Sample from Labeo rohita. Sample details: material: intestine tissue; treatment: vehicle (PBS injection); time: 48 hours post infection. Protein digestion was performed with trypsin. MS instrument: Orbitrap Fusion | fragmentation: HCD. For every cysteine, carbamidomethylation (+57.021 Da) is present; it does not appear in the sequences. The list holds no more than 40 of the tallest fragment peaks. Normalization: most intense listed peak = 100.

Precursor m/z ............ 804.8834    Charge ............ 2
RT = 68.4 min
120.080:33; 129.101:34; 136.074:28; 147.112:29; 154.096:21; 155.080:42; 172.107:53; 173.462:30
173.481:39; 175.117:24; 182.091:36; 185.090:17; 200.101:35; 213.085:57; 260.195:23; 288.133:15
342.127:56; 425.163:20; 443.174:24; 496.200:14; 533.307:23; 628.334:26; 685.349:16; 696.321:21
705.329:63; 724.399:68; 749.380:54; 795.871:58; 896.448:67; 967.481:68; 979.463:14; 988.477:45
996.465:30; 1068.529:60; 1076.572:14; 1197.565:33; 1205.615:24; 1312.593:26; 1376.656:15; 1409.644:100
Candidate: QAPDETAFSECLLK - confident
Chemical formula: C69H109N17O25S
Explained intensity: 67%
Species: Labeo rohita
Annotated peaks: 147.112 is y1 | 260.195 is y2 | 533.307 is y4 | 749.380 is y6 | 896.448 is y7 | 967.481 is y8 | 1068.529 is y9 | 1197.565 is y10 | 1312.593 is y11 | 1409.644 is y12 | 705.329 is y12^2 | 200.101 is b2 | 129.101 is y1-18 | 696.321 is y12-18^2 | 182.091 is b2-18 | 172.107 is a2 | 795.871 is parent-18^2 | 185.090 is internal PD-28 | 213.085 is internal PD | 342.127 is internal PDE | 443.174 is internal PDET | 120.080 is Imm-F